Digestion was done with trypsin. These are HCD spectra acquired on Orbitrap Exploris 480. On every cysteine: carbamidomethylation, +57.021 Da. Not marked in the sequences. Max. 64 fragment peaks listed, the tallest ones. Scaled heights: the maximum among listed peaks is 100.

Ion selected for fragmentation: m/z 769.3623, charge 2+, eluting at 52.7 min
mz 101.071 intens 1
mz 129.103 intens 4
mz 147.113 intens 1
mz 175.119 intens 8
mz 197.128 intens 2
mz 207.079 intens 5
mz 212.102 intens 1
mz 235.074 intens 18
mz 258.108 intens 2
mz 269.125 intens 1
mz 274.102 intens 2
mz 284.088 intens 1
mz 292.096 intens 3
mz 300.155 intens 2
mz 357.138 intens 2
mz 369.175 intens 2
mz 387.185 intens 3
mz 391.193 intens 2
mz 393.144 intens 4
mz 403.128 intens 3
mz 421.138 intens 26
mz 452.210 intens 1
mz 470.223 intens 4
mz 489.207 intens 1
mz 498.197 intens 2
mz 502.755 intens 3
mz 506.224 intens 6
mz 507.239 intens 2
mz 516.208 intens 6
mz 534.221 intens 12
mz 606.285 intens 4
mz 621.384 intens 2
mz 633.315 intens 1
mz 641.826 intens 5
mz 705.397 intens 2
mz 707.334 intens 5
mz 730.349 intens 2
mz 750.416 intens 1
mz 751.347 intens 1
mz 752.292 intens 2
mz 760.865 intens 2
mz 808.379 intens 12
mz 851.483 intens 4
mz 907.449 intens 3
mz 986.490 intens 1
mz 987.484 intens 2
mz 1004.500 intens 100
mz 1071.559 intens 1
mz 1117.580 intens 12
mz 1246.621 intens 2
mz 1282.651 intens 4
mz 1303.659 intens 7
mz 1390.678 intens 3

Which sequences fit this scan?
M[Oxidation]SGELPVTTSQSER
Confidence in the match: 99%

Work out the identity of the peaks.
1004.50  y9
421.14  b4
235.07  b2
534.22  b5
808.38  y7
1117.58  y10
175.12  y1
1303.66  y12
506.22  a5
516.21  b5-H2O
707.33  y6
207.08  a2
393.14  a4
470.22  b5-CH4SO
606.29  y5
403.13  b4-H2O
292.10  b3
502.76  y9²⁺
907.45  y8
1390.68  y13
387.19  int(SGEL)
357.14  b4-CH4SO
1246.62  y11
274.10  int(SGE)
300.16  int(GEL)
391.19  y3
197.13  int(PV)
987.48  y9-NH3
730.35  b7
101.07  immonium Q
986.49  y9-H2O

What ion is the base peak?
Assignment for m/z 1004.500: y9, i.e. the last 9 residues (PVTTSQSER), charge 1+.

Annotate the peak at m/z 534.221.
At m/z 534.221 the ion is b5, which denotes the first 5 residues (MSGEL), charge 1+.